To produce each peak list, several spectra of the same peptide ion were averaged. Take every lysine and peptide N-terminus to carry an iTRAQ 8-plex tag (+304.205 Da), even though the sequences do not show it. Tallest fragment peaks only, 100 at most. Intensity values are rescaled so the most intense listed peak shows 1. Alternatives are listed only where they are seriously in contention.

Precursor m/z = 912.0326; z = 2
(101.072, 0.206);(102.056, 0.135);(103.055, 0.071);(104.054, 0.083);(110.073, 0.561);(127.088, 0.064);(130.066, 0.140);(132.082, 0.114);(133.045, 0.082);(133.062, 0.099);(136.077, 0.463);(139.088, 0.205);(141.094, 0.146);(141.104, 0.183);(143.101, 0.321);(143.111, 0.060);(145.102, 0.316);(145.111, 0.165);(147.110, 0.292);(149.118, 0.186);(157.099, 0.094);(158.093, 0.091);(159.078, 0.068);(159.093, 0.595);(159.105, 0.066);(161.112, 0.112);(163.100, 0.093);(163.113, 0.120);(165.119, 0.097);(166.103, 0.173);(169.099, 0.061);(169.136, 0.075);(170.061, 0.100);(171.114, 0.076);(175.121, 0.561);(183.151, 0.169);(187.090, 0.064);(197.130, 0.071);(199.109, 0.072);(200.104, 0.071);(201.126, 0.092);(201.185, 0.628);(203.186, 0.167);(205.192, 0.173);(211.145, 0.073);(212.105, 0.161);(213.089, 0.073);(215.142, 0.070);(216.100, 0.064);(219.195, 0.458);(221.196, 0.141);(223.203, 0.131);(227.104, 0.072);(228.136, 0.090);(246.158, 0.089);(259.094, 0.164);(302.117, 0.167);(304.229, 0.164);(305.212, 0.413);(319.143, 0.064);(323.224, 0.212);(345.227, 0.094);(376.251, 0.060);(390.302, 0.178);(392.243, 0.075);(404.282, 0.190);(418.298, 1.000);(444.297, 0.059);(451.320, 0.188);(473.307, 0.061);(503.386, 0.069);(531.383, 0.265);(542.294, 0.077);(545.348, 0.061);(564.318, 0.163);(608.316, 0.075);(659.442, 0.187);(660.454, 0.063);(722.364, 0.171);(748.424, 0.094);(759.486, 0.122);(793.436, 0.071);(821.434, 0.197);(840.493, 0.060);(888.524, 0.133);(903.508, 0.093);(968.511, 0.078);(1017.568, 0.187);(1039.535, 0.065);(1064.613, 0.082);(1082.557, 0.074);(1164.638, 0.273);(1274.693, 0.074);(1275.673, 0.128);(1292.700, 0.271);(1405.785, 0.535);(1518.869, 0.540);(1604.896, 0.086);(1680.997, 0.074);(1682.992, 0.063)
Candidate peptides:
* LLQFEETLTVVAR (prob. 99%)
Mods: only the fixed ones; Calculated monoisotopic mass: 1822.0507 Da; Cleavages seen: 11 of 12; Species: Escherichia coli; Order taken from the database: T7-L8
Assignments: 101.072 = immonium Q | 102.056 = immonium E | 158.093 = y1-17 | 175.121 = y1 | 246.158 = y2 | 305.212 = cleaved tag | 345.227 = y3 | 390.302 = a1 | 418.298 = b1 | 444.297 = y4 | 503.386 = a2 | 531.383 = b2 | 545.348 = y5 | 659.442 = b3 | 660.454 = b3 iso1 | 759.486 = y7 | 888.524 = y8 | 1017.568 = y9 | 1064.613 = b6 | 1164.638 = y10 | 1274.693 = y11-18 | 1275.673 = y11-17 | 1292.700 = y11 | 1405.785 = y12

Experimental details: The biological material was derived from Escherichia coli. For these spectra the fragmentation method was HCD.